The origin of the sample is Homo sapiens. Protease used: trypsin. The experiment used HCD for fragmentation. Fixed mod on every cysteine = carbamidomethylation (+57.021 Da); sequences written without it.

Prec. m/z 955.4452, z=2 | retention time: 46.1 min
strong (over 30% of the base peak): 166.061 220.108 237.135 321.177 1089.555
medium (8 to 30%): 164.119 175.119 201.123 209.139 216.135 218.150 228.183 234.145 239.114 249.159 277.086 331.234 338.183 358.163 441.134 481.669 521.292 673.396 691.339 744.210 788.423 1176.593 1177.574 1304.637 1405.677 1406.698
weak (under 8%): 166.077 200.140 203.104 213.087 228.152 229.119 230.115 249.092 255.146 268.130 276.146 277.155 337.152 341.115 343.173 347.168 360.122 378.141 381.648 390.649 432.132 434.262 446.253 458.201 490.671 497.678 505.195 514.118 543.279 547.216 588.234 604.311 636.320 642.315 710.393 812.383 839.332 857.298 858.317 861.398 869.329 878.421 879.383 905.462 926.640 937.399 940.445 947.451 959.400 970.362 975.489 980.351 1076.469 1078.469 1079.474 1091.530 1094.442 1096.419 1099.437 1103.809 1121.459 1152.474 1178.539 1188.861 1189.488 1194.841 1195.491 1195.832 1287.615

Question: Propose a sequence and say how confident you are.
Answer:
#1 DIQ[Deamidated]M[Oxidation]TQSPSTLSASVGDR, very high

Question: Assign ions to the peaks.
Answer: 1089.555 y11 | 1176.593 y12 | 175.119 y1 | 201.123 a2 | 1304.637 y13 | 691.339 y7 | 1405.677 y14 | 358.163 b3 | 604.311 y6 | 229.119 b2 | 347.168 y3 | 1287.615 y13-NH3 | 505.195 b4 | 905.462 y9 | 588.234 b5-H2O | 975.489 y10-NH3

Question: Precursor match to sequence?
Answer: A theoretical m/z of 955.4440 puts the error at +1.2 ppm.